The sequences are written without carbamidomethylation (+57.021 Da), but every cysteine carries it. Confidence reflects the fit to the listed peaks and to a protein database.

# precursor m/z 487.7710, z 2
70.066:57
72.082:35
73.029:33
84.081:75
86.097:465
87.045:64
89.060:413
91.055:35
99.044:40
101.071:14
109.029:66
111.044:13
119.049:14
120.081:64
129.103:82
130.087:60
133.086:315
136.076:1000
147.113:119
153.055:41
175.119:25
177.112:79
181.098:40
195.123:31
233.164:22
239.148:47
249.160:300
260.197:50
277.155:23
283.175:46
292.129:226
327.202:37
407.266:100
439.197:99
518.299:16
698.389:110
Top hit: YIYQFLK (90%)
Formula: C50H71N9O11
Calculated monoisotopic mass: 973.5273 Da
Share of listed intensity explained: 66%
Backbone bonds with an ion: 4 of 6
Precursor neutral mass: 973.527 Da
Peak assignments:
147.113: y1 +K
260.197: y2 +L
407.266: y3 +F
698.389: y5 +YQ
277.155: b2 +YI
129.103: y1-18
130.087: y1-17
518.299: y4-17
249.160: a2
292.129: int(YQ)
439.197: int(YQF)
84.081: imm K-17
86.097: imm L/I
101.071: imm Q
120.081: imm F
136.076: imm Y

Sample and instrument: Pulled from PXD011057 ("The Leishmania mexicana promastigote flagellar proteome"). The sample derives from Leishmania mexicana MHOM/GT/2001/U1103. Sample details: run type: fraction series; time: promastigote stage; material: deflagellated cell bodies; extract: detergent-soluble (1% octylglucoside supernatant); fraction: gel slice 3. Proteins were cut into peptides with trypsin. For these measurements the instrument was Q Exactive.